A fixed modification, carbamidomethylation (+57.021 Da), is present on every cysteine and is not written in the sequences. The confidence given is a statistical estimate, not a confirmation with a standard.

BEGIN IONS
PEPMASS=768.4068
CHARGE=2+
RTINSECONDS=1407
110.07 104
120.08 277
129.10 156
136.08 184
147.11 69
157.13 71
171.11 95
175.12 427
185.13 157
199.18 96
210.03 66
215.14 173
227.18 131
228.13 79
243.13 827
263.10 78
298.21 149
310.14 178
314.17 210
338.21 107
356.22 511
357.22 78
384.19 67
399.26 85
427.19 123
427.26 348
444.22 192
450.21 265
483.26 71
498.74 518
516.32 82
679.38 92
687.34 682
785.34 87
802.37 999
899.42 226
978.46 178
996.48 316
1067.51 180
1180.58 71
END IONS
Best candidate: IEILAPPN[+0.9840]GSVPGDR (99%)
Modifications: deamidation on N8 | Precursor mass error: -0.0 ppm | Cleavages seen: 9 of 14 | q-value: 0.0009 | Protein: Aminoacyl tRNA synthase complex-interacting multifunctional protein 1 (AIMP1, Q12904) | Position in protein: 236-250 | Organism: Homo sapiens
Annotation: 802.37 y8, 243.13 b2, 687.34 y7, 498.74 y10++, 356.22 b3, 175.12 y1, 427.26 int. EILA, 996.48 y10, 450.21 y9++, 899.42 y9, 444.22 y4, 1067.51 y11, 310.14 int. PPN[+0.9840], 978.46 y10-H2O, 215.14 a2, 185.13 int. LA, 298.21 int. ILA, 227.18 int. IL, 427.19 y4-NH3, 338.21 b3-H2O, 199.18 int. IL-CO, 785.34 y8-NH3, 157.13 int. LA-CO

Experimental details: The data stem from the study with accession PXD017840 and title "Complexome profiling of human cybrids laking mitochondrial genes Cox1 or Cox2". The sample comes from Homo sapiens. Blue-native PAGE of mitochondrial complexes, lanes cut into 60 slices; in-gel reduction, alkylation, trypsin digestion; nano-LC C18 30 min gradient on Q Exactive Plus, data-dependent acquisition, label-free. Conditions of this sample: run type: fraction series; strain: 143B osteosarcoma-derived cybrid; genotype: lacking mitochondrial MT-CO1 (Cox1); extract: blue-native gel slice, in-gel tryptic digest; fraction: 37. The sample was digested using trypsin. Peptide fragmentation: HCD.